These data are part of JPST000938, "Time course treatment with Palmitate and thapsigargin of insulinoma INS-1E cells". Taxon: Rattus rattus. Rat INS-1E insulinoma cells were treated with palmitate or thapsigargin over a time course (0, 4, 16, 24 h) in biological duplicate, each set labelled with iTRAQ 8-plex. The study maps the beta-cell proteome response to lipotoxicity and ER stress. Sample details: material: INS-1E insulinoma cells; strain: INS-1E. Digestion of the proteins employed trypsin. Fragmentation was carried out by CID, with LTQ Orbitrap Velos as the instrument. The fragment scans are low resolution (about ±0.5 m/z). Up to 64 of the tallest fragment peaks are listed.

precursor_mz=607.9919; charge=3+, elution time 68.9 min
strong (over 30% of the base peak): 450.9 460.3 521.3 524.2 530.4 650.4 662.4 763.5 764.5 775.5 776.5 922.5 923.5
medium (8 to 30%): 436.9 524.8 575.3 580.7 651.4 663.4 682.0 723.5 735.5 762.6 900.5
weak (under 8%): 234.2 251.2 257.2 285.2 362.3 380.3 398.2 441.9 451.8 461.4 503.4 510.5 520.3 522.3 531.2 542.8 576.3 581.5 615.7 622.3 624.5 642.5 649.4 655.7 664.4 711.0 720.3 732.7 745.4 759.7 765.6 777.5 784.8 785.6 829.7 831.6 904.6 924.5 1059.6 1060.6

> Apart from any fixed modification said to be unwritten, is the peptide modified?
Yes, it is modified: an iTRAQ 8-plex tag on the N-terminus.

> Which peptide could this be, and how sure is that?
[iTRAQ8plex]-TDEIHFLSDTLAR
Match probability: 99%

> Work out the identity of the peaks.
* 763.5 = b4
* 775.5 = y7
* 450.9 = b5++
* 922.5 = y8
* 662.4 = y6
* 650.4 = b3
* 521.3 = b2
* 923.5 = y8 isotope
* 460.3 = y4
* 530.4 = y9++
* 776.5 = y7 isotope
* 524.2 = b6++
* 764.5 = b4 isotope
* 663.4 = y6 isotope
* 682.0 = b9++
* 575.3 = y5
* 580.7 = b7++
* 723.5 = b10-H2O++
* 900.5 = b5
* 735.5 = a4
* 522.3 = b2 isotope
* 461.4 = y4 isotope
* 576.3 = y5 isotope
* 1059.6 = y9
* 745.4 = b4-H2O
* 622.3 = a3
* 1060.6 = y9 isotope
* 624.5 = b8++

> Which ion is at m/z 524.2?
Peak at m/z 524.2, assigned b6++: the first 6 residues (TDEIHF), charge 2+.

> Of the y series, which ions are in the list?
y4, y5, y6, y7, y8 and y9.

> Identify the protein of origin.
A-kinase anchoring protein 9 (Akap9, A0A0G2K548, Rattus norvegicus), residues 3143 to 3155 (not unique: other genes encoding it, 1).